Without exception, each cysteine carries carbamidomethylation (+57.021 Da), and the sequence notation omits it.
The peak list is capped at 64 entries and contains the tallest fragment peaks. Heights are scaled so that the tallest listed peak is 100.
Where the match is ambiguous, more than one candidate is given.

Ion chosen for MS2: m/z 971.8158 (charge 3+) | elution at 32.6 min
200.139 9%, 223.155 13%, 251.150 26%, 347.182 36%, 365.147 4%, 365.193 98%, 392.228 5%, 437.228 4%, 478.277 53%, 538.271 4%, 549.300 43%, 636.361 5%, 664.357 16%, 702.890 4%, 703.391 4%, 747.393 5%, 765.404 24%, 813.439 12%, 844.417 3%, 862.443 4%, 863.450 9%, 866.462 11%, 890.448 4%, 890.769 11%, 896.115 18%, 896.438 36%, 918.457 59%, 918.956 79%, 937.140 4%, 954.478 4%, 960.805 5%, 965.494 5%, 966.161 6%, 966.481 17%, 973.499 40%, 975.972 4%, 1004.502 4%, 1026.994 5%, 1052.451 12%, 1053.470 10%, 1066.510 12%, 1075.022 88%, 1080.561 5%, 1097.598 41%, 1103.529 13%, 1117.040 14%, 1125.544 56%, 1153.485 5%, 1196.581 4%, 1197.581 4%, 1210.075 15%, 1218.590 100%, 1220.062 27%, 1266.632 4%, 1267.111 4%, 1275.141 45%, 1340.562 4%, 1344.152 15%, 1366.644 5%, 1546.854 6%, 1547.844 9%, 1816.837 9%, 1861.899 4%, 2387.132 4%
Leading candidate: NIHLWTPTDGGSWHVDQRPFVGHTR (good)
Calculated mass: 2912.4219 Da | Matched intensity: 68% | Protein: Glutamate-rich WD repeat-containing protein 1 (GRWD1, Q9BQ67) | Order not fixed by the main ion series: N1-H3, P7-T8, G10-D16, Q17-R18, P19-R25
Fragment ions: 1218.590 (y21(2+)), 365.193 (b3), 1075.022 (y19(2+)), 918.956 (y16(2+)+i), 918.457 (y16(2+)), 1125.544 (y20(2+)), 478.277 (b4), 549.300 (y9(2+)), 1097.598 (y9), 347.182 (b3-H2O), 251.150 (int. IH), 765.404 (b6), 664.357 (b5), 1210.075 (y21-NH3(2+)), 1117.040 (y20-NH3(2+)), 223.155 (int. IH-CO), 813.439 (y7), 1066.510 (y19-NH3(2+)), 1816.837 (b16), 200.139 (a2), 1080.561 (y9-NH3), 636.361 (a5), 747.393 (b6-H2O), 437.228 (int. HLW), 975.972 (y17(2+))

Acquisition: Sample origin: Homo sapiens. The sample: run type: fraction series; strain: MHCC97H; material: cells; health: hepatocellular carcinoma; method: Q Exactive, data-dependent LC-MS/MS; fraction: fraction 15. Fragmentation = HCD.